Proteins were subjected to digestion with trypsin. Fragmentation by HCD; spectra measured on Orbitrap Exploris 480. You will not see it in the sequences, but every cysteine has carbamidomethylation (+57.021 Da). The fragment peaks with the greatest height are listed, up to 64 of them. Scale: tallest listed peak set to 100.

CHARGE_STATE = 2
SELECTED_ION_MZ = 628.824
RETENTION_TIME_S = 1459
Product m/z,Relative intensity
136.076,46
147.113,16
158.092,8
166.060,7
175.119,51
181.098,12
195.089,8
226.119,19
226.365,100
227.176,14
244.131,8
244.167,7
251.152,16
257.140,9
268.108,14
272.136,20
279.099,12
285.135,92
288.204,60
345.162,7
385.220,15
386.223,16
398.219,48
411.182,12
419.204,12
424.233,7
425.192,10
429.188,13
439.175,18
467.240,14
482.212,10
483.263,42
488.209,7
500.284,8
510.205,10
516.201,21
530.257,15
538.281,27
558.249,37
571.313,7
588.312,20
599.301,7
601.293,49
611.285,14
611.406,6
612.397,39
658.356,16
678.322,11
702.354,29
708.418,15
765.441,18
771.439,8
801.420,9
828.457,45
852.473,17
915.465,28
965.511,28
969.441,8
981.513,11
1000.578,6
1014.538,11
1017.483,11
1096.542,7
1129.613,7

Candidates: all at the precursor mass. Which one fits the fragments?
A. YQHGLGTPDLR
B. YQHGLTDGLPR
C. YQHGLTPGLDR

A
Match counts for b and y ions: 12 for A, 9 for B and 9 for C.

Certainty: firm
Fragment assignments: 136.076 [immonium Y] | 158.092 [y1-17] | 175.119 [y1] | 288.204 [y2] | 385.220 [y3-18] | 386.223 [y7^2+] | 411.182 [b3-18] | 419.204 [b8-17^2+] | 429.188 [b3] | 483.263 [y9^2+] | 500.284 [y4] | 538.281 [y10-18^2+] | 599.301 [b5] | 658.356 [y6] | 771.439 [y7] | 828.457 [y8] | 965.511 [y9] | 969.441 [b9]